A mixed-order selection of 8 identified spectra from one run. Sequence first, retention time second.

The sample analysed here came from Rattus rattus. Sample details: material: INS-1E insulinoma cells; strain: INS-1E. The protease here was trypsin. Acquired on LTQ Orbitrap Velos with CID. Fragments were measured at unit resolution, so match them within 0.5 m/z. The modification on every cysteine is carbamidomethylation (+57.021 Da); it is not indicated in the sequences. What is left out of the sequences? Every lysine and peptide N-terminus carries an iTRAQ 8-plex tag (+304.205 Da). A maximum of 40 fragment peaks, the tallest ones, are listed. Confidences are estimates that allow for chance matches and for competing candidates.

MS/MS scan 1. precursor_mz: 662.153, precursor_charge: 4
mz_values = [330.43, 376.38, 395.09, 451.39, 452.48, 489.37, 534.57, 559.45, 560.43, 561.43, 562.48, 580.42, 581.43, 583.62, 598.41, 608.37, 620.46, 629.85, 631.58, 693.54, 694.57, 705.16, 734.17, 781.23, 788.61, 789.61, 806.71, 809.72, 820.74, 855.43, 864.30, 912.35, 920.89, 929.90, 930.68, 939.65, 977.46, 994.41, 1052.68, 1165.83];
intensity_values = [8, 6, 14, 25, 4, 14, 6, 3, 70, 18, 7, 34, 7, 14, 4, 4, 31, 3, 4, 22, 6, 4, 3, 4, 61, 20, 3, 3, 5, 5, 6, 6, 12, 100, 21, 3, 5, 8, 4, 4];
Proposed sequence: ALAVEPSLTAQVLELLLEK
Posterior probability: 99%
Annotation:
mz,ion
376.38,b1
395.09,b5++ or y4-H2O++
451.39,y1
452.48,y1 isotope
489.37,b2
560.43,b3
561.43,b3 isotope
580.42,y2
620.46,b10-H2O++
693.54,y3
694.57,y3 isotope
734.17,b12-H2O++
781.23,y11++
788.61,b5
806.71,y4
864.30,b14++
920.89,b15++ or y14-H2O++
929.90,y14++
994.41,y15++
tR = 98.7 min

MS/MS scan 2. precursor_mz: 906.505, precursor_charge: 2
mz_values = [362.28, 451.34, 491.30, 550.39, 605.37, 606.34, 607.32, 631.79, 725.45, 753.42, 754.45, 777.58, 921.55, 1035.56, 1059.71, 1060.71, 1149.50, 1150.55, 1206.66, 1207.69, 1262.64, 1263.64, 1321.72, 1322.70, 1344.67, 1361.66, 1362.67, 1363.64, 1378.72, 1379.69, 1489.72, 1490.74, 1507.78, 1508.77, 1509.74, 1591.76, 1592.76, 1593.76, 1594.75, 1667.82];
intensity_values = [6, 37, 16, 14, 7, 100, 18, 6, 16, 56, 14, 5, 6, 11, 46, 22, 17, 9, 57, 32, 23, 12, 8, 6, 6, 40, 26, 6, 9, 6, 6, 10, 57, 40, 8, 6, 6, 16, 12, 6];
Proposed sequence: GEDFPANNIVK
Posterior probability: 99%
Annotation:
mz,ion
362.28,b1
451.34,y1
491.30,b2
550.39,y2
606.34,b3
607.32,b3 isotope
725.45,a4
753.42,b4
754.45,b4 isotope
777.58,y4
921.55,b6
1035.56,b7
1059.71,y7
1060.71,y7 isotope
1149.50,b8
1150.55,b8 isotope
1206.66,y8
1207.69,y8 isotope
1262.64,b9
1263.64,b9 isotope
1321.72,y9
1322.70,y9 isotope
1344.67,b10-NH3
1361.66,b10
1362.67,b10 isotope
tR = 53.1 min

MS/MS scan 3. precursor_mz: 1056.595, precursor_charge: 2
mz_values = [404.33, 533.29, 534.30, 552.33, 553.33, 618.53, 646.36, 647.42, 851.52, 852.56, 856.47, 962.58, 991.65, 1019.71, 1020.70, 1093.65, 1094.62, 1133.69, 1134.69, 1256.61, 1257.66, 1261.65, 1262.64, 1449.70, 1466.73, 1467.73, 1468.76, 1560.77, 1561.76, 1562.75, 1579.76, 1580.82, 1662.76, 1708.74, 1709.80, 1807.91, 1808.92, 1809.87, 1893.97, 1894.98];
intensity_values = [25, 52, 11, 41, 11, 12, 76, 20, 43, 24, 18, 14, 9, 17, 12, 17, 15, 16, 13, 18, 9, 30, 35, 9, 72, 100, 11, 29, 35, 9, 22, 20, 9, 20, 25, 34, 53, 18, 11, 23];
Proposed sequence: VELPLYNQPSDTK
Posterior probability: 99%
Annotation:
mz,ion
404.33,b1
533.29,b2
552.33,y2
553.33,y2 isotope
646.36,b3
647.42,b3 isotope
851.52,y5
852.56,y5 isotope
856.47,b5
1019.71,b6
1020.70,b6 isotope
1093.65,y7
1094.62,y7 isotope
1133.69,b7
1134.69,b7 isotope
1256.61,y8
1257.66,y8 isotope
1261.65,b8
1449.70,y10-NH3
1466.73,y10
1560.77,b11
1579.76,y11
1580.82,y11 isotope
1708.74,y12
1709.80,y12 isotope
tR = 61.3 min

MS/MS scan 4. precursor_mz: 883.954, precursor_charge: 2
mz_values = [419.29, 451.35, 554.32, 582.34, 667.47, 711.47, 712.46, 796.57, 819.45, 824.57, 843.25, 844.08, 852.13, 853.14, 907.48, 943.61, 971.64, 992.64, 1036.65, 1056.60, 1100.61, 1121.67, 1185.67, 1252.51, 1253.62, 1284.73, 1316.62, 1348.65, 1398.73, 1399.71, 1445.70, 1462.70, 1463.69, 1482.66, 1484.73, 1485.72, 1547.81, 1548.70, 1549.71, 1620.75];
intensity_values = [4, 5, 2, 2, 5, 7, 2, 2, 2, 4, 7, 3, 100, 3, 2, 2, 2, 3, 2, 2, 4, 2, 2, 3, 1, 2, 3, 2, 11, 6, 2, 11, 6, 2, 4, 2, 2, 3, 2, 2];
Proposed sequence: NYELM[Oxidation]ESEK
Posterior probability: 99%
Annotation:
mz,ion
419.29,b1
451.35,y1
582.34,b2
667.47,y3
711.47,b3
712.46,b3 isotope
824.57,b4
971.64,b5
1056.60,y6
1100.61,b6
1316.62,b8
tR = 34.1 min

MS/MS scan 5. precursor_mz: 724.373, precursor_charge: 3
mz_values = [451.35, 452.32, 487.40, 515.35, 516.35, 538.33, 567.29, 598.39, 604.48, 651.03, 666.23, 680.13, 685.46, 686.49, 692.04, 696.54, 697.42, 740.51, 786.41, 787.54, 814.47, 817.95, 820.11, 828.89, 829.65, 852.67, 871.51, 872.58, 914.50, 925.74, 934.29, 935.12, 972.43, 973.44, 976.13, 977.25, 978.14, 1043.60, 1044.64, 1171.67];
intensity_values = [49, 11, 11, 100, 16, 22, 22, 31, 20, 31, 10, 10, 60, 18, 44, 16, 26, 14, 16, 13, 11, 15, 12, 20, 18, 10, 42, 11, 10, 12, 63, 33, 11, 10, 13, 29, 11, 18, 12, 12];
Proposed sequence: PLPQSSEQEGESM[Oxidation]K
Posterior probability: 99%
Annotation:
mz,ion
451.35,y1
452.32,y1 isotope
487.40,a2
515.35,b2
516.35,b2 isotope
598.39,y2
651.03,b9++
685.46,y3
686.49,y3 isotope
740.51,b4
814.47,y4
820.11,y12-H2O++
828.89,y12++
871.51,y5
872.58,y5 isotope
914.50,b6
1043.60,b7
1044.64,b7 isotope
1171.67,b8
tR = 30.7 min

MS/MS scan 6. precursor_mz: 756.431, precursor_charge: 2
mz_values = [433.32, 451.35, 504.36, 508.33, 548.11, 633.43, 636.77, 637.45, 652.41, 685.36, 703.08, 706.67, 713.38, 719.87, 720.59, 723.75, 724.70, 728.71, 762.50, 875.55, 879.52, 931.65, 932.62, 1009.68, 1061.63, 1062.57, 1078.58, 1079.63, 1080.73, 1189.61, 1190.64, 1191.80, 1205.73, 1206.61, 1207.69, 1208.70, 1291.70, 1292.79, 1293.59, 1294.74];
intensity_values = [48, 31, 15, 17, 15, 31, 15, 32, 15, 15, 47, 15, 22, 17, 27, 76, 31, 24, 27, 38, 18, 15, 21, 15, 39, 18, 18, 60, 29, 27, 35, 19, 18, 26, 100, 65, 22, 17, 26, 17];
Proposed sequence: QAEEIGEK
Posterior probability: 99%
Annotation:
mz,ion
433.32,b1
451.35,y1
504.36,b2
633.43,b3
637.45,y3
762.50,b4
875.55,b5
879.52,y5
932.62,b6
1061.63,b7
1062.57,b7 isotope
1079.63,y7
1080.73,y7 isotope
tR = 20.1 min

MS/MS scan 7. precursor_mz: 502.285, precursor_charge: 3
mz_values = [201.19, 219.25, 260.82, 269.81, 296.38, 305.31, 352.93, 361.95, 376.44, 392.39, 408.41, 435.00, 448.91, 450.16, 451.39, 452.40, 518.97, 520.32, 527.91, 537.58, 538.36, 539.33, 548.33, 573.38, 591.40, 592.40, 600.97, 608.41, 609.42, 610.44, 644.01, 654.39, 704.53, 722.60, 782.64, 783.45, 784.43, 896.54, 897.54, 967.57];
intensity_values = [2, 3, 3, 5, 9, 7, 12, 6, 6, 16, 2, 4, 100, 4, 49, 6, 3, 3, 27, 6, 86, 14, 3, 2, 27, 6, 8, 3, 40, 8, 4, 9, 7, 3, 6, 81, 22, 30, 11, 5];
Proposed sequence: ADYEIASK
Posterior probability: 99%
Annotation:
mz,ion
269.81,y2++
305.31,y3++
352.93,y4-H2O++
361.95,y4++
376.44,b1
392.39,b4++
448.91,b5++
451.39,y1
452.40,y1 isotope
518.97,b7-H2O++
520.32,y2-H2O
527.91,b7++
538.36,y2
539.33,y2 isotope
591.40,y3-H2O
609.42,y3
610.44,y3 isotope
654.39,b3
704.53,y4-H2O
722.60,y4
783.45,b4
784.43,b4 isotope
896.54,b5
897.54,b5 isotope
967.57,b6
tR = 39.4 min

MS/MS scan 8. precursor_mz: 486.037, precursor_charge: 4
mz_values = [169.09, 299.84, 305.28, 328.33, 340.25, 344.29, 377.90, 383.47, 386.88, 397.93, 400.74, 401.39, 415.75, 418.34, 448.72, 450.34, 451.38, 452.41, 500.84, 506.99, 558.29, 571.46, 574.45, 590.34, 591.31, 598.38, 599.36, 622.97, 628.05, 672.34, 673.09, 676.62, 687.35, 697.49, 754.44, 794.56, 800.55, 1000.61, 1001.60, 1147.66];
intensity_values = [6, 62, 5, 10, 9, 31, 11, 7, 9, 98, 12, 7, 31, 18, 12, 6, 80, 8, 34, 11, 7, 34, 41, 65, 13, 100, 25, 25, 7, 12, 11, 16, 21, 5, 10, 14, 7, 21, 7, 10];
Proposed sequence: LGDPLEAFPVFK
Posterior probability: 99%
Annotation:
mz,ion
299.84,y2++
344.29,b4++
397.93,y4++
400.74,b5++
418.34,b1
451.38,y1
452.41,y1 isotope
500.84,b7++
506.99,y6++
571.46,y7++
574.45,b8++
590.34,b3
591.31,b3 isotope
598.38,y2
599.36,y2 isotope
622.97,b9++
628.05,y8++
672.34,b10++
676.62,y9++
687.35,b4
697.49,y3
794.56,y4
800.55,b5
1000.61,b7
1001.60,b7 isotope
1147.66,b8
tR = 82.4 min